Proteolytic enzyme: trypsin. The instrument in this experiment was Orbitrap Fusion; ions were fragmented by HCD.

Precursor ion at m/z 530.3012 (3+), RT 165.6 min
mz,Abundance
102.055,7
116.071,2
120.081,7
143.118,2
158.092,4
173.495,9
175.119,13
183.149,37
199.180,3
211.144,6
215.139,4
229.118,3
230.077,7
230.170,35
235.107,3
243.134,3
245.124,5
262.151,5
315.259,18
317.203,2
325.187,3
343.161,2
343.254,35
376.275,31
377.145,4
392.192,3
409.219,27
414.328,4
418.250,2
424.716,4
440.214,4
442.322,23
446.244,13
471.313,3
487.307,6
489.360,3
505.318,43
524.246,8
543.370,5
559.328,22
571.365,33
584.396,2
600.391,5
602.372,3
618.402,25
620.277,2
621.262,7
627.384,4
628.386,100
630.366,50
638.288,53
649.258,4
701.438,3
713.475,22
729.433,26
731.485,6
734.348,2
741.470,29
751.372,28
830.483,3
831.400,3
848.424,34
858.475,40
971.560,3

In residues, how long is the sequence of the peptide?
A total of 12 residues.

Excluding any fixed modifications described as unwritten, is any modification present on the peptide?
The answer is yes: a TMT 6/10/11-plex tag on the N-terminus.

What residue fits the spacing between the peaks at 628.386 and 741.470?
A residue mass of 113.084, that of leucine or isoleucine (L/I), matches the observed gap of 113.084.

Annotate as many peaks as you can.
y1 = 175.12, y2 = 262.15, y3 = 409.22, y4 = 524.25, y5 = 638.29, y6 = 751.37, y7 = 848.42, y7^2 = 424.72, b1 = 343.25, b2 = 442.32, b3 = 571.37, b4 = 628.39, b5 = 741.47, y1-17 = 158.09, y2-17 = 245.12, y3-17 = 392.19, y5-18 = 620.28, y5-17 = 621.26, y6-17 = 734.35, y7-17 = 831.40, a1 = 315.26, a2 = 414.33, a3 = 543.37, a4 = 600.39, a5 = 713.48, internal LP-28 = 183.15, internal LP = 211.14, internal VE = 229.12, internal ND = 230.08, internal FS = 235.11, internal PIN = 325.19, internal IND = 343.16, internal NDF = 377.15, internal PIND = 440.21, immonium E = 102.06, immonium F = 120.08, intact tag = 230.17

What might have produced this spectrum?
[+229.1629]-IVEGLPINDFSR (confidence 99%)
Apparently also in the isolation window: [+229.1629]-SELAVEILEK[+229.1629], 3+, precursor 530.32. Ions: y1 = 376.28, b2 = 446.24, y2 = 505.32, b3 = 559.33, y3 = 618.40, b4 = 630.37, b5 = 729.43, y4 = 731.49, b6 = 858.48, b7 = 971.56